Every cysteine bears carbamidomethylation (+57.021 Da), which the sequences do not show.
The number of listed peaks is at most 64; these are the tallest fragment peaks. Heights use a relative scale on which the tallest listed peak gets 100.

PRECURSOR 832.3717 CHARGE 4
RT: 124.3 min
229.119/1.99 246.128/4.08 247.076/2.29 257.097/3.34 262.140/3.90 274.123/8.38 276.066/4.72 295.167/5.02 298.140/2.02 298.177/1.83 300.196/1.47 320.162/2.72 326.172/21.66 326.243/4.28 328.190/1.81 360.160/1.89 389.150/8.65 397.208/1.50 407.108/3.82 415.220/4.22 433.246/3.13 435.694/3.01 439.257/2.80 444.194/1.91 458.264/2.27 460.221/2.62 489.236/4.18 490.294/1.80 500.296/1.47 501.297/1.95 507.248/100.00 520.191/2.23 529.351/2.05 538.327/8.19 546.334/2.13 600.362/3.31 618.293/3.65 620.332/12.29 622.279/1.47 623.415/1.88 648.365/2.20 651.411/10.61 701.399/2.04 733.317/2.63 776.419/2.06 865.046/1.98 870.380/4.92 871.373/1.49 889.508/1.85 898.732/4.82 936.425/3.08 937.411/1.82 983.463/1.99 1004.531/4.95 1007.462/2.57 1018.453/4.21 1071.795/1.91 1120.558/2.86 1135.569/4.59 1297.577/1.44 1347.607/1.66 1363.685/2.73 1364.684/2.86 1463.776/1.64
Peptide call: LCDMLTSVGDRFSEDEIDEMLHDCPVDK [90%]
Molecular formula: C137H216N36O52S4
Calculated monoisotopic mass: 3325.4247 Da
Error: +9.9 ppm
Intensity explained: 22%
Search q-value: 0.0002
Protein: EF-hand domain-containing protein (NEMVEDRAFT_v1g163008, A7RUX1)
Position in protein: 123-150
Taxon: Nematostella vectensis
Peak assignments: 246.128 = a(2); 262.140 = y(2); 274.123 = b(2); 360.160 = internal DML; 389.150 = b(3); 407.108 = internal CDM; 435.694 = y(7)++; 458.264 = y(4); 520.191 = b(4); 618.293 = y(5); 622.279 = y(10)++; 733.317 = y(6); 865.046 = y(22)+++; 870.380 = y(7); 898.732 = y(23)+++; 936.425 = y(24)+++; 983.463 = y(8); 1018.453 = y(26)+++; 1071.795 = y(27)+++; 1297.577 = b(22)++; 1347.607 = y(23)++

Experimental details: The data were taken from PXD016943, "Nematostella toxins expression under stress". Source organism: Nematostella vectensis. Sample details: material: whole polyps (3 females pooled); strain: North Carolina population; treatment: control (20 °C, normal conditions). Protease used: trypsin. Spectra were recorded on Q Exactive using HCD fragmentation.